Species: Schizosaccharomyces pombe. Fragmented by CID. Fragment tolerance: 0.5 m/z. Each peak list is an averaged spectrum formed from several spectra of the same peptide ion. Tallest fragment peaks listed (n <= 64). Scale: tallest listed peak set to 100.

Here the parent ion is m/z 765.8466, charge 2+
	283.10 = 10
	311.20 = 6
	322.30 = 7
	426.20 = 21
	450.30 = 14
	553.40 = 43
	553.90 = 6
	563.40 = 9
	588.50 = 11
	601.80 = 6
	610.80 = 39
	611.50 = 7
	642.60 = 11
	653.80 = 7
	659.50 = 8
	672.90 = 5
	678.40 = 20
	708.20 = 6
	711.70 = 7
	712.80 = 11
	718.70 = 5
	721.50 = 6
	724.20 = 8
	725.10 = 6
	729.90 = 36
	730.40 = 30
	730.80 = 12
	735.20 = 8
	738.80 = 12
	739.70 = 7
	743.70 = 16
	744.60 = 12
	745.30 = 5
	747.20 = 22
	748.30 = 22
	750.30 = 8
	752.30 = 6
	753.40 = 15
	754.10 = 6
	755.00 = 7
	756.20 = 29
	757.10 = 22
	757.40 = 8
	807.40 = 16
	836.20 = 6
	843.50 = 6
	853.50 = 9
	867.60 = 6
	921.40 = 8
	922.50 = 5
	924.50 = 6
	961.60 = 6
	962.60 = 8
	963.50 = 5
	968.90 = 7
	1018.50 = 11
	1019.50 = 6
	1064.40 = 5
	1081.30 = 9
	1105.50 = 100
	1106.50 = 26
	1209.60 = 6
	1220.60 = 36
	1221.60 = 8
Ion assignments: y9 at 1105.50; y9++ at 553.40; y10++ at 610.80; y10 at 1220.60; y9 isotope at 1106.50; b3 at 426.20; y5 at 678.40; y6 at 807.40; y3 at 450.30; a2 at 283.10; y4 at 563.40; b7 at 853.50; y10 isotope at 1221.60; b6 at 724.20; y7 at 921.40; y2 at 322.30; b2 at 311.20; b10 at 1209.60; y7 isotope at 922.50; b9-NH3 at 1064.40
Ranked matches:
* FYDPSNEDIQFR	99%
Chemical formula: C69H95N17O23
Bond coverage: 8 of 11
Protein match: Uncharacterized transcriptional regulatory protein C3H8.08c (SPAC3H8.08c, Q10144)
Protein positions: 386-397
Taxon: Schizosaccharomyces pombe